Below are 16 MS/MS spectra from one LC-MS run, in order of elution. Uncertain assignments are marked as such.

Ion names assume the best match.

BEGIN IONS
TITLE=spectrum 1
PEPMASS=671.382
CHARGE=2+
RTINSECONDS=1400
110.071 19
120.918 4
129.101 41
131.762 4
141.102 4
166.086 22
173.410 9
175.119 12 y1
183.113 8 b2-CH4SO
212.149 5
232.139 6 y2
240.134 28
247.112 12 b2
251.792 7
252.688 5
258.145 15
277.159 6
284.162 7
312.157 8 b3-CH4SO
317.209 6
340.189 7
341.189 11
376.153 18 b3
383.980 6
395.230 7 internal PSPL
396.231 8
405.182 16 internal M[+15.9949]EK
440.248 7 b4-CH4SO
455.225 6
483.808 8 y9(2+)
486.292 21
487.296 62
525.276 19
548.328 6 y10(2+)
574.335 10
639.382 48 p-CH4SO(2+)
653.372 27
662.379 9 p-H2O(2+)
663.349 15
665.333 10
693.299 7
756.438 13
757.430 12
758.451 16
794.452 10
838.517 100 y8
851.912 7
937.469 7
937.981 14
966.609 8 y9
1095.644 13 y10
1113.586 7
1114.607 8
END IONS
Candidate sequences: {"VM[+15.9949]EKPSPLLVGR": 0.90}
Share of listed intensity explained: 37%

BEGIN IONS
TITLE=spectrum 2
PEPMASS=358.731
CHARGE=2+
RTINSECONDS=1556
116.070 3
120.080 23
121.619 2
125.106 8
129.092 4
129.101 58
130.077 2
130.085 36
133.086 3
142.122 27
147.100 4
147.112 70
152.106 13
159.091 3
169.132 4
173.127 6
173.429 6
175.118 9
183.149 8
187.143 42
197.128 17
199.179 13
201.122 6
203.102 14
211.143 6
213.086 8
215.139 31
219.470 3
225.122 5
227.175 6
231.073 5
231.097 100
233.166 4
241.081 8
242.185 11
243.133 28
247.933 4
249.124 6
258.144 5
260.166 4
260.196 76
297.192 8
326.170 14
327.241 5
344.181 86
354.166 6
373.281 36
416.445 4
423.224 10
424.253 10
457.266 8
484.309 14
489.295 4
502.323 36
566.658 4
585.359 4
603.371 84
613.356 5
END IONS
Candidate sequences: none found

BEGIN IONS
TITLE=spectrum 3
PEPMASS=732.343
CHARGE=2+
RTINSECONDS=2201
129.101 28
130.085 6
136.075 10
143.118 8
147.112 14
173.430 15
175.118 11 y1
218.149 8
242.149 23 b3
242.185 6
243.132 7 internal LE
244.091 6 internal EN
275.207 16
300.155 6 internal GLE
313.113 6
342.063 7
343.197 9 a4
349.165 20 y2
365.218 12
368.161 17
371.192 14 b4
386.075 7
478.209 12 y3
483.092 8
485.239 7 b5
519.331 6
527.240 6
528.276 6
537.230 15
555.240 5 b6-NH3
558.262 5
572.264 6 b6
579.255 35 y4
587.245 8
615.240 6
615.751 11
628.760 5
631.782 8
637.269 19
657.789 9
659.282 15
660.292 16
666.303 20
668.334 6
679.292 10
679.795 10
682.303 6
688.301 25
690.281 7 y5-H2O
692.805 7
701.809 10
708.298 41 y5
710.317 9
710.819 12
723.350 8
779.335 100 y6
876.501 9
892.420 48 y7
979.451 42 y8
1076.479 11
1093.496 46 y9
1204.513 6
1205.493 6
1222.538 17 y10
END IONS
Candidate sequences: {"AGLENSLAETEC[+71.0371]R": 0.90}

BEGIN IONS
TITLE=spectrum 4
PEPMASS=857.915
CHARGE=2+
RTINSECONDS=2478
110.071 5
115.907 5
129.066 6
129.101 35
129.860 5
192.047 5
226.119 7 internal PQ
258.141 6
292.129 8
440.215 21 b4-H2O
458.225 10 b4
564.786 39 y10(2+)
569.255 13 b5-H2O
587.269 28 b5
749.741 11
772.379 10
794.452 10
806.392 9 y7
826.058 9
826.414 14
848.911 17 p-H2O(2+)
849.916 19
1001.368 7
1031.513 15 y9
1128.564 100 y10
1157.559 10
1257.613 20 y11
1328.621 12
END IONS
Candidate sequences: {"EEKAEPPQAMNALMR": 0.90}
Share of listed intensity explained: 61%

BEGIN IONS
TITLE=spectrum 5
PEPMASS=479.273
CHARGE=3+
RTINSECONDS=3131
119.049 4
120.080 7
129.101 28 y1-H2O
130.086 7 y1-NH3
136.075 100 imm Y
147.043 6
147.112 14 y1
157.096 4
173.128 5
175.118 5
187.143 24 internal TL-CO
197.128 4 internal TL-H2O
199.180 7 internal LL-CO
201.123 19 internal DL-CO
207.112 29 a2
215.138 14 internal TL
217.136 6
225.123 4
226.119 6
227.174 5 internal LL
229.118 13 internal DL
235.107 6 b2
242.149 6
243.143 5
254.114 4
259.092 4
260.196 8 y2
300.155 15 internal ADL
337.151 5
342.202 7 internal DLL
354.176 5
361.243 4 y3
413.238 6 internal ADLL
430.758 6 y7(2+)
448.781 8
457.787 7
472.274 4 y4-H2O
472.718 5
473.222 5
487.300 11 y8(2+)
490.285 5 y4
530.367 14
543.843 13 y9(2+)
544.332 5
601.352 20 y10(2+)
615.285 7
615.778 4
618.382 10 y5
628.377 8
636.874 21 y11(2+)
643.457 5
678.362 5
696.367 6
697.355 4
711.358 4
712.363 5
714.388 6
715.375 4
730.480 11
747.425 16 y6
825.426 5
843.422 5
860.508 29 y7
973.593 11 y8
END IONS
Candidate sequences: {"YADLLLEKETLK": 0.99}
Share of listed intensity explained: 70%

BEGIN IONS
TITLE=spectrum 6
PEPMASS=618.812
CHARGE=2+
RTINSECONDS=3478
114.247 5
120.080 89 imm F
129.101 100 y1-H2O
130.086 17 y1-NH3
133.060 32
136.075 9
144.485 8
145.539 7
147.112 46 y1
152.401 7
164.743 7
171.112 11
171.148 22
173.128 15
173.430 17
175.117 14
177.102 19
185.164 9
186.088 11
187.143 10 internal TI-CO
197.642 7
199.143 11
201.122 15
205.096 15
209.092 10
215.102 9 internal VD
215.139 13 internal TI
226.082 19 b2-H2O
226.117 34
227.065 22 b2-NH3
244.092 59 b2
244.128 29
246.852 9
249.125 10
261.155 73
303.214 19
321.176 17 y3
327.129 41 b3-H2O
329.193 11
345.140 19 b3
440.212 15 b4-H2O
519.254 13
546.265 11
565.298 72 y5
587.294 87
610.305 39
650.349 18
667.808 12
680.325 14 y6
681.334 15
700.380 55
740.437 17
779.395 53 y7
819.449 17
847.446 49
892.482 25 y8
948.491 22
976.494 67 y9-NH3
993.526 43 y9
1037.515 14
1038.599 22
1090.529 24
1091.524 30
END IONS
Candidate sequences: {"DQTIVDPFSSK": 0.90}
Share of listed intensity explained: 46%
Looks chimeric with: RAPFDLFENK [z=2] - y2 (261.155), b5 (587.294), y5 (650.349), b6 (700.380), b7 (847.446), b9 (1090.529)

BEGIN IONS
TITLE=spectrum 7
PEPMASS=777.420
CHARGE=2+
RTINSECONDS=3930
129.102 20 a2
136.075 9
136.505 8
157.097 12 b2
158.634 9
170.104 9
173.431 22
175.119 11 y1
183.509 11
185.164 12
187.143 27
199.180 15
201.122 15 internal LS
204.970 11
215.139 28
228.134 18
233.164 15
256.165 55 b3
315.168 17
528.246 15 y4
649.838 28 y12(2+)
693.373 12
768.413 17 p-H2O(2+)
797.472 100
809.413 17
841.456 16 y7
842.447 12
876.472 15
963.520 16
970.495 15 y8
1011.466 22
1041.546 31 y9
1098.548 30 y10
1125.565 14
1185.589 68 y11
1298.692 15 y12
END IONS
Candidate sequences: {"GVVLSGAESLLEHSR": 0.99}
Share of listed intensity explained: 45%

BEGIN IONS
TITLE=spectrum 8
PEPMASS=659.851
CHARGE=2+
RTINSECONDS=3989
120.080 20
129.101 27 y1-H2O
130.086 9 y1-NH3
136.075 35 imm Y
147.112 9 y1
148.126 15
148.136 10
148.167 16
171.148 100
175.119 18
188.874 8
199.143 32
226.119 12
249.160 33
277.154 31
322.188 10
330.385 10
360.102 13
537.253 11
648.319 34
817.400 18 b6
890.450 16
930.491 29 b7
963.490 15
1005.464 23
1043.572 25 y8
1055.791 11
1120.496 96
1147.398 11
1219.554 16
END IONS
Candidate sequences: {"KM[+15.9949]LQHYLQNK": 0.90}
Share of listed intensity explained: 21%

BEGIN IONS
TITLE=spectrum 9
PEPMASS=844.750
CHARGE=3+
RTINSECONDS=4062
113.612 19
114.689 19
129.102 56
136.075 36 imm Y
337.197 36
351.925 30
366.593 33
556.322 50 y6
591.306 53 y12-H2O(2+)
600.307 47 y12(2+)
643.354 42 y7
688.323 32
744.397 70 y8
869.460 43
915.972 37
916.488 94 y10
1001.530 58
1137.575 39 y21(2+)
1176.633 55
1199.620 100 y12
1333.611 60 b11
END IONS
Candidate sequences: {"EESLEKEPEYVPWTATSGPGGIR": 0.90}
Share of listed intensity explained: 59%

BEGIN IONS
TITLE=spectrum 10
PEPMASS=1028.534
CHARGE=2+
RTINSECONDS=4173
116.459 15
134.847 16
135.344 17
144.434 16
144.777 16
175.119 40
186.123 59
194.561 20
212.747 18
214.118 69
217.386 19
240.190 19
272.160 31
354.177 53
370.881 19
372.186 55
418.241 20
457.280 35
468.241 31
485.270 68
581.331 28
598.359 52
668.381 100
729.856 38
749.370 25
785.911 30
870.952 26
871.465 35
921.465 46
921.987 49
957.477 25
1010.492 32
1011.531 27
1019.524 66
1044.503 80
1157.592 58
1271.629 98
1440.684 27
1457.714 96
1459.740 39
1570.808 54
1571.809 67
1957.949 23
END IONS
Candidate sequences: no peptide assigned

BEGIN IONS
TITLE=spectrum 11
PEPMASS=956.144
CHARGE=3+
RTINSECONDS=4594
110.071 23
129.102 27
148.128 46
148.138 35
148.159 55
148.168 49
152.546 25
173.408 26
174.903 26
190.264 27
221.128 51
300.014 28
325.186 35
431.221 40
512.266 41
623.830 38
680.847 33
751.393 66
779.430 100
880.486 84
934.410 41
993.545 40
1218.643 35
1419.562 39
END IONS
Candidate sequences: unassigned

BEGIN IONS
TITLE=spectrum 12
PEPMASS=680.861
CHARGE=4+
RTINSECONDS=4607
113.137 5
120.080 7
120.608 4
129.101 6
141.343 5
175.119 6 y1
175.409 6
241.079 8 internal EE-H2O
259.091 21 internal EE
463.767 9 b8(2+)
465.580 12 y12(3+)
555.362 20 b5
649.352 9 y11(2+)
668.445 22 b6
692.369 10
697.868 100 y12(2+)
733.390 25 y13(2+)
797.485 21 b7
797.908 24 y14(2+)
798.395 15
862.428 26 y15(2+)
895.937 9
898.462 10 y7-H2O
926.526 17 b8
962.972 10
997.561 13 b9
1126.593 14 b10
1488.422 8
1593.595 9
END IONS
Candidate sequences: {"RLTAIIEEAEEAPGARPQLQDAWR": 0.90}
Share of listed intensity explained: 79%

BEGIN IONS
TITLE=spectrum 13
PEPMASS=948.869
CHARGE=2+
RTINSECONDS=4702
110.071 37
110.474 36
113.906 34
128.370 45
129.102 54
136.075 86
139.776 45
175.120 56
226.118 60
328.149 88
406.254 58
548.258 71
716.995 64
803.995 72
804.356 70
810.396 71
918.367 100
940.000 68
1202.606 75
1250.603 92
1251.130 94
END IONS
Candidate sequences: unassigned

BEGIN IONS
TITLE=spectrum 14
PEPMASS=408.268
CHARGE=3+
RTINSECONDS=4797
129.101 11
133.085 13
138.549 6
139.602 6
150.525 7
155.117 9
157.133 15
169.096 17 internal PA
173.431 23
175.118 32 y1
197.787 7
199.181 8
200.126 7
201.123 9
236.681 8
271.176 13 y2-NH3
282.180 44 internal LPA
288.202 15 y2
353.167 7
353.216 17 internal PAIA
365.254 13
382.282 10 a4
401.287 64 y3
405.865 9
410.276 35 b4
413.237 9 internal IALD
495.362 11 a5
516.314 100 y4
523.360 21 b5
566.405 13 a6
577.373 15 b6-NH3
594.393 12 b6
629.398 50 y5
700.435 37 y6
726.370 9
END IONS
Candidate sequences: {"KLPAIALDLLR": 0.99}
Share of listed intensity explained: 75%

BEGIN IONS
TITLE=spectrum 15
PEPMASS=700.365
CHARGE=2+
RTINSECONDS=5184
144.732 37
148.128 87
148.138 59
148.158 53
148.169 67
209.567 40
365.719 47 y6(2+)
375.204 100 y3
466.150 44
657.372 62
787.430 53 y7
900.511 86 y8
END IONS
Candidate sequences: {"DNNGVIGLLEPMK": 0.80}

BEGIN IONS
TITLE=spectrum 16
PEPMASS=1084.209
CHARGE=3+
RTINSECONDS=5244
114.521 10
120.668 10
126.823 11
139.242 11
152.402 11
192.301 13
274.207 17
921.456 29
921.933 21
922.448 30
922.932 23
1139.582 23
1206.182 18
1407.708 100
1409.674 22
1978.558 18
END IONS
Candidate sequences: no reliable match

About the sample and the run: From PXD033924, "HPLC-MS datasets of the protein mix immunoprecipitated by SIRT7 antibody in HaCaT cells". This one is from Homo sapiens. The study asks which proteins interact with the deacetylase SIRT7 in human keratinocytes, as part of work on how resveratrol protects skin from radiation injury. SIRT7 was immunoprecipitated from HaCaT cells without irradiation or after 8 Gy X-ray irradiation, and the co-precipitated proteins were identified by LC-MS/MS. Sample details: strain: HaCaT; material: keratinocyte cell lysate; medium: DMEM with 10% fetal bovine serum. Enzyme: trypsin. Acquisition details: instrument Orbitrap Fusion, fragmentation HCD.